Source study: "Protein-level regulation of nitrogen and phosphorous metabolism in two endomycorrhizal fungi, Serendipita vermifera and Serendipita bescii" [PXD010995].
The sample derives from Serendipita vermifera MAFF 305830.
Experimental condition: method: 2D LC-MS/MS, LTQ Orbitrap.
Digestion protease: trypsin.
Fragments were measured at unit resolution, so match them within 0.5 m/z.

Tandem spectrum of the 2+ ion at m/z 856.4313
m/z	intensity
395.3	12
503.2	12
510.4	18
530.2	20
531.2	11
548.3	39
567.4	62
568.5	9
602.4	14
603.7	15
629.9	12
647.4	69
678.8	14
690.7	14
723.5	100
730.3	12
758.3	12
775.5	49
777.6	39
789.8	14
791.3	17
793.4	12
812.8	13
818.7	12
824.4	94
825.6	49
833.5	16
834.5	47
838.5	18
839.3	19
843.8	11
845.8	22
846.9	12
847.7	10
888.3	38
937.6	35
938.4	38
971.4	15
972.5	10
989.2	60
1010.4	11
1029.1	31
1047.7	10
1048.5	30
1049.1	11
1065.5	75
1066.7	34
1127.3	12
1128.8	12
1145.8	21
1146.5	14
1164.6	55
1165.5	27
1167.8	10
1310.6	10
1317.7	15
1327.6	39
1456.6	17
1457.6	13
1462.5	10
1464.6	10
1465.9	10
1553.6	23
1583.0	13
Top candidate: (+57.02)-TPEYVQITGVGDFTK
Estimated probability: 0.85
Modified residues: carbamidomethylation on the N-terminus
Share of listed intensity explained: 60%
Bond coverage: 12 of 14
Species: Serendipita vermifera
Order not shown by the fragments: G9-V10, T14-K15
Peak annotations: 395.3 -> y3; 510.4 -> y4; 530.2 -> b4-H2O; 548.3 -> b4; 567.4 -> y5; 568.5 -> y5 13C; 647.4 -> b5; 723.5 -> y7; 758.3 -> b6-NH3; 775.5 -> b6; 777.6 -> y14^2; 824.4 -> y8; 847.7 -> precursor-H2O^2; 888.3 -> b7; 937.6 -> y9; 971.4 -> b8-H2O; 1065.5 -> y10; 1066.7 -> y10 13C; 1145.8 -> b10; 1164.6 -> y11; 1165.5 -> y11 13C; 1310.6 -> y12-NH3; 1317.7 -> b12; 1327.6 -> y12; 1456.6 -> y13; 1457.6 -> y13 13C; 1464.6 -> b13; 1553.6 -> y14